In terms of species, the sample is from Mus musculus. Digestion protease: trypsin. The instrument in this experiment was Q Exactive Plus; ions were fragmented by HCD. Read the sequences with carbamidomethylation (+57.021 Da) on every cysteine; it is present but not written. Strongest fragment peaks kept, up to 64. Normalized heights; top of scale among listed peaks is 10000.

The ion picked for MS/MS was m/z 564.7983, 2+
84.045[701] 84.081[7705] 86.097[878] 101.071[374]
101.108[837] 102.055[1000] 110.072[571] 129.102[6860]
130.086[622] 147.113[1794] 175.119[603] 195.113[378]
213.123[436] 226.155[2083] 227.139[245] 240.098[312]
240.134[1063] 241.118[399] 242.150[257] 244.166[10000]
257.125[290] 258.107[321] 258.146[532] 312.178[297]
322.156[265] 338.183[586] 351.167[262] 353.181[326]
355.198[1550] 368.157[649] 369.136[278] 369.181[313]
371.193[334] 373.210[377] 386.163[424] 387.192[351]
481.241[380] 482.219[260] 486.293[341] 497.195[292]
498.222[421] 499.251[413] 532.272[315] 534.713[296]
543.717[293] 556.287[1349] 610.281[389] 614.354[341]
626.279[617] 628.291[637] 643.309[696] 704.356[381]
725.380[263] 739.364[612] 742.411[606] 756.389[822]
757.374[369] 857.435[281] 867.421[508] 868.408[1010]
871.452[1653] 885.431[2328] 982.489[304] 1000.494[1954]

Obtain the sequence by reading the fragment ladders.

The precursor sits at m/z 564.7983 with charge 2+, so the neutral mass is 1127.582 Da.

We read the y series from the C-terminus, starting from water plus a proton (19.018):
y1 147.113: +128.095 = K
y2 244.166: +97.053 = P
y3 373.210: +129.044 = E
y4 486.293: +113.083 = L/I
y5 614.354: +128.061 = Q
y6 742.411: +128.057 = Q
y7 871.452: +129.041 = E
y8 1000.494: +129.042 = E
The whole peptide (MH+) lies 128.10 above the last y ion, matching K

b ladder from the N-terminus, baseline proton = 1.007:
b2 258.146: +257.139 = a gap consistent with E + K, or R + T
b3 387.192: +129.046 = E
b5 643.309: +256.117 = tentatively Q + Q
b6 756.389: +113.080 = L/I
b7 885.431: +129.042 = E
b8 982.489: +97.058 = P
Subtracting water and the last b ion from MH+: 128.09 = K

This spectrum was matched to KEEQQLEPK, which has a computed mass of 1127.582 Da. These steps cannot tell L from I.

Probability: 99%
Matched peaks: 84.045 -> immonium E-18, 84.081 -> immonium K-17, 86.097 -> immonium L/I, 101.071 -> immonium Q, 101.108 -> a1, 102.055 -> immonium E, 129.102 -> y1-18, 130.086 -> y1-17, 147.113 -> y1, 226.155 -> y2-18, 227.139 -> y2-17, 240.098 -> internal-EQ-18, 240.134 -> b2-18, 241.118 -> b2-17, 242.150 -> internal-QL, 244.166 -> y2, 257.125 -> internal-QQ, 258.107 -> internal-EQ, 258.146 -> b2, 322.156 -> b5^2, 353.181 -> internal-QLE-18, 355.198 -> y3-18, 369.181 -> b3-18, 371.193 -> internal-QLE, 373.210 -> y3, 387.192 -> b3, 486.293 -> y4, 498.222 -> b4-17, 499.251 -> internal-EQQL, 556.287 -> parent-17^2, 614.354 -> y5, 626.279 -> b5-17, 643.309 -> b5, 725.380 -> y6-17, 739.364 -> b6-17, 742.411 -> y6, 756.389 -> b6, 857.435 -> a7, 867.421 -> b7-18, 868.408 -> b7-17, 871.452 -> y7, 885.431 -> b7, 982.489 -> b8, 1000.494 -> y8